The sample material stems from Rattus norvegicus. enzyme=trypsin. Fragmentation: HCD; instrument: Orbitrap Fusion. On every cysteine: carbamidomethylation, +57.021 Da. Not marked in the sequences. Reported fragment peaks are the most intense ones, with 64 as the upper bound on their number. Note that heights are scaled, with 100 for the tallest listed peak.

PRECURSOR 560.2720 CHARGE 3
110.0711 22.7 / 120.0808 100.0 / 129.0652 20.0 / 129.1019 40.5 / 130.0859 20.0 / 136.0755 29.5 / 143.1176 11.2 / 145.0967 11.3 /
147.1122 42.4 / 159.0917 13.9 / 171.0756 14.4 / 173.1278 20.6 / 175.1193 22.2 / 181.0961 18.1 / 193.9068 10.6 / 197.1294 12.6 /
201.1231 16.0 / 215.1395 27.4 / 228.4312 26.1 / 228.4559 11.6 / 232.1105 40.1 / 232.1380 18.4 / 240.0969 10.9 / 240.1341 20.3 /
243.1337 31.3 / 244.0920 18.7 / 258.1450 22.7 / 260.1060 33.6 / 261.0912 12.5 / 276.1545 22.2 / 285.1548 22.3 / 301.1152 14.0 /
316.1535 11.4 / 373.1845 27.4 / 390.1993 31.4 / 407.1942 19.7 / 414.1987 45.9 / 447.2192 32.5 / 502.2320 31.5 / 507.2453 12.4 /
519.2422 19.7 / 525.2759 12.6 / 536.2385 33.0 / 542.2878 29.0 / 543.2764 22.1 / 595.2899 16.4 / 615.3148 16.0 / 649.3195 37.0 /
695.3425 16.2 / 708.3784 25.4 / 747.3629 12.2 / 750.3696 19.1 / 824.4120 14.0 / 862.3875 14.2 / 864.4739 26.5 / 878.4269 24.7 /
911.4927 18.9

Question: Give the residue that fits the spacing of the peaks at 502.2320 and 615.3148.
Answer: For a gap of 113.0828, the match is leucine or isoleucine (L/I), with residue mass 113.0841.

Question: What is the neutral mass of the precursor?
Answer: Mass (neutral) 1677.794 Da, computed as (m/z − 1.00728) × 3.

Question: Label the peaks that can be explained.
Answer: 129.10 -> y(1)-H2O, 130.09 -> y(1)-NH3, 147.11 -> y(1), 232.11 -> a(2), 258.15 -> y(2)-H2O, 260.11 -> b(2), 276.15 -> y(2), 407.19 -> y(3), 502.23 -> b(4), 536.24 -> y(4), 615.31 -> b(5), 649.32 -> y(5), 750.37 -> y(6), 878.43 -> y(7)

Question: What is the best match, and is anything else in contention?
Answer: CVLELADQTLEMEK [almost certain]

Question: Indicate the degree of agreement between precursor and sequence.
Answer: The calculated m/z comes out at 560.2724, for an error of -0.7 ppm.